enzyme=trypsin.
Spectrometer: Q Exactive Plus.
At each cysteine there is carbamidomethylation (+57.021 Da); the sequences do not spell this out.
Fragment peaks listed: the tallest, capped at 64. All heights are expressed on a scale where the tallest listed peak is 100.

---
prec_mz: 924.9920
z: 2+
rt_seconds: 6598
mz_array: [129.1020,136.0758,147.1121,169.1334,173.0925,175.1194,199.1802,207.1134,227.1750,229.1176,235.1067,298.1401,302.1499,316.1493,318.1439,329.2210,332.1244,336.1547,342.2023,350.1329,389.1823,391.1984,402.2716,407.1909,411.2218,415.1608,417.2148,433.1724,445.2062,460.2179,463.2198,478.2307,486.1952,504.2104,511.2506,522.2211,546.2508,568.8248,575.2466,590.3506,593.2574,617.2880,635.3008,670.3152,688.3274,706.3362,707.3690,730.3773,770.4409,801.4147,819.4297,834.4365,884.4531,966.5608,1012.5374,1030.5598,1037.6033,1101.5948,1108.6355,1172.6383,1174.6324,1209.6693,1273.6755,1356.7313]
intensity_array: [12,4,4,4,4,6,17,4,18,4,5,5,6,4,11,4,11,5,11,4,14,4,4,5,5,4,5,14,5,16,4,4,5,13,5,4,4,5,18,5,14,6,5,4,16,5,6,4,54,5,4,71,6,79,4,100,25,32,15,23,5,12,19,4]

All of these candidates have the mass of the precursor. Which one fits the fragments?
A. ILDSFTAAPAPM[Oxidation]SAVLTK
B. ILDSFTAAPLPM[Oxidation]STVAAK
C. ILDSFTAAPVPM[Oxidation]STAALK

Candidate C.

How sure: near certain
Fragment annotation: [(147.1121, "y1 +K"), (402.2716, "y4 +AAL"), (590.3506, "y6 +ST"), (834.4365, "y8 +PM[Oxidation]"), (1030.5598, "y10 +PV"), (1101.5948, "y11 +A"), (1172.6383, "y12 +A"), (1273.6755, "y13 +T"), (227.1750, "b2 +IL"), (342.2023, "b3 +D"), (819.4297, "b8"), (129.1020, "y1-H2O"), (770.4409, "y8-CH4SO"), (966.5608, "y10-CH4SO"), (1012.5374, "y10-H2O"), (1037.6033, "y11-CH4SO"), (1108.6355, "y12-CH4SO"), (411.2218, "b4-H2O"), (730.3773, "b7-H2O"), (801.4147, "b8-H2O"), (199.1802, "a2"), (173.0925, "int. TA"), (207.1134, "int. SF-CO"), (229.1176, "int. LD"), (235.1067, "int. SF"), (298.1401, "int. LDS-H2O"), (316.1493, "int. LDS"), (318.1439, "int. SFT-H2O"), (332.1244, "int. PM[Oxidation]S"), (336.1547, "int. SFT"), (350.1329, "int. DSF"), (391.1984, "int. FTAA"), (407.1909, "int. SFTA"), (433.1724, "int. PM[Oxidation]ST"), (463.2198, "int. LDSF"), (504.2104, "int. PM[Oxidation]STA"), (575.2466, "int. PM[Oxidation]STAA")]